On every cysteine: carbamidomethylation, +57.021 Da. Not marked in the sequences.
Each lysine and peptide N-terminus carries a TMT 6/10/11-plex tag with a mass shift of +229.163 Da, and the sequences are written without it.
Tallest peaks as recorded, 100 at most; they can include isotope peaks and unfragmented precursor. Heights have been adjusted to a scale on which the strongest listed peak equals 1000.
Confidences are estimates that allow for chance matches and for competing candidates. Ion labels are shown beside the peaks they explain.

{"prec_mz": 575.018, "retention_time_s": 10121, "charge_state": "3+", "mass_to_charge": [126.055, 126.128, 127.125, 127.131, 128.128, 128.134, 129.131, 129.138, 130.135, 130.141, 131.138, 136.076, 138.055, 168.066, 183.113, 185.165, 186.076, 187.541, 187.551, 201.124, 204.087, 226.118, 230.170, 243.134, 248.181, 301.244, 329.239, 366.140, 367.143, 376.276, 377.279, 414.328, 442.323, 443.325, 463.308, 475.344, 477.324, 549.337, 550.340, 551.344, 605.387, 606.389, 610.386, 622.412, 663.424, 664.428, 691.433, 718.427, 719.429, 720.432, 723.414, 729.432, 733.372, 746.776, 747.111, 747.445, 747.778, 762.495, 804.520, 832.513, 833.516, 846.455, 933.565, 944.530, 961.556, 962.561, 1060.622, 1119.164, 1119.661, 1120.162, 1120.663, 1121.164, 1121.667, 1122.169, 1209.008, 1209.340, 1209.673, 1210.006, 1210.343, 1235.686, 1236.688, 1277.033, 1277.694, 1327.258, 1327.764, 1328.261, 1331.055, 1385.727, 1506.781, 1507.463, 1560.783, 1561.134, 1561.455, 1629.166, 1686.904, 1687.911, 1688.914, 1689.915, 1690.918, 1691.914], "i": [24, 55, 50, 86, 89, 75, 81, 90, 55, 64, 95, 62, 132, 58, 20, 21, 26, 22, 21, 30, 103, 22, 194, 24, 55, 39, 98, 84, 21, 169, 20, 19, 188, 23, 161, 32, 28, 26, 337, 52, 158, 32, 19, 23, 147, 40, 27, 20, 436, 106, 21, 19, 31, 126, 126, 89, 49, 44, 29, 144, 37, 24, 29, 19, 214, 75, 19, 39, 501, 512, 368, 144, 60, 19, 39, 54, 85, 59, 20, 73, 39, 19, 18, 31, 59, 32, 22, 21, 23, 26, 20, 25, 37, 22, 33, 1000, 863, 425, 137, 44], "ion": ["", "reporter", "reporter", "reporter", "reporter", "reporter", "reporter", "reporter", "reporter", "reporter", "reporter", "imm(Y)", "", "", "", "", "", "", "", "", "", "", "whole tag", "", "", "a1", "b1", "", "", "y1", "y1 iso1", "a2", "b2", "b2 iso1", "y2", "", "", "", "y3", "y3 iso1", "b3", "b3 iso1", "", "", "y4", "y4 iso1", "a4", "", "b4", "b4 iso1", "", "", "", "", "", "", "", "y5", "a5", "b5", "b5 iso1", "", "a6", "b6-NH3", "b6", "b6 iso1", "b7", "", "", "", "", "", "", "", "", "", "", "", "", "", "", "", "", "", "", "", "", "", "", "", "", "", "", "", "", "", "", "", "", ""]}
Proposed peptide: VLYNLEVLSSK (firm)
Elemental formula: C74[13C]8H137N15[15N]2O22
Backbone bonds with an ion: 10 of 10
Species: Homo sapiens
Residues the ladder does not order: none

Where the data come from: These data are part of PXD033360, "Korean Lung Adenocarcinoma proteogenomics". Sample species: Homo sapiens. Sample details: material: lung tissue; clinical group: never-smoker lung adenocarcinoma without EGFR or ALK alteration; extract: tryptic peptides, high-pH reversed-phase fraction, global proteome; fraction: 22. The proteins were cleaved with trypsin. Mass spectrometer: Q Exactive. Fragmentation method: HCD.